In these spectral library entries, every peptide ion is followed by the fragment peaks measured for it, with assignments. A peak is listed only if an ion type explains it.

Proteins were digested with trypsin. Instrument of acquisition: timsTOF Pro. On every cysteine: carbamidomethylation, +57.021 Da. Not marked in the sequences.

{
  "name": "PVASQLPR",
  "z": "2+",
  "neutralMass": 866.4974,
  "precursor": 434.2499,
  "peakList": [[255.141, 123, "y2-NH3+"], [268.161, 58, "b3+"], [385.249, 138, "y3+"], [513.310, 151, "y4+"], [600.340, 378, "y5+"], [671.375, 1000, "y6+"], [770.442, 496, "y7+"]]
}
Assignment confidence: 0.99

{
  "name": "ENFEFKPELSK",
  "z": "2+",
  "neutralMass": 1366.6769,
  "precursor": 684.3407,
  "peakList": [[391.158, 116, "b3+"], [502.186, 182, "b4-H2O+"], [520.196, 73, "b4+"], [555.305, 161, "y5-H2O+"], [562.800, 152, "y9++"], [573.318, 1000, "y5+"], [611.307, 94, "y10-NH3++"], [619.818, 141, "y10++"], [649.255, 60, "b5-H2O+"], [667.261, 86, "b5+"], [675.335, 450, "parent-H2O++"], [701.412, 260, "y6+"], [848.483, 623, "y7+"], [959.511, 98, "y8-H2O+"], [977.517, 360, "y8+"], [1124.583, 198, "y9+"], [1134.530, 66, "b9+"]]
}
Assignment confidence: 0.99

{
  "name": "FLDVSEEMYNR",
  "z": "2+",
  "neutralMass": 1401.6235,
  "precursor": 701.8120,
  "peakList": [[233.161, 158, "a2+"], [261.157, 96, "b2+"], [289.159, 66, "y2+"], [346.119, 21, "internal SEE"], [376.184, 408, "b3+"], [435.192, 42, "y3-NH3+"], [447.254, 94, "a4+"], [452.220, 83, "y3+"], [475.247, 42, "b4+"], [514.221, 26, "y8++"], [562.280, 34, "b5+"], [583.256, 193, "y4+"], [673.314, 40, "b6-H2O+"], [692.794, 45, "parent-H2O++"], [695.278, 29, "y5-NH3+"], [712.301, 433, "y5+"], [820.351, 23, "b7+"], [823.346, 23, "y6-H2O+"], [841.344, 336, "y6+"], [910.363, 61, "y7-H2O+"], [911.336, 23, "y7-NH3+"], [928.372, 1000, "y7+"], [1009.414, 45, "y8-H2O+"], [1027.440, 259, "y8+"], [1142.464, 668, "y9+"], [1255.553, 44, "y10+"], [1256.559, 54, "y10+ isotope"]]
}
Assignment confidence: 0.99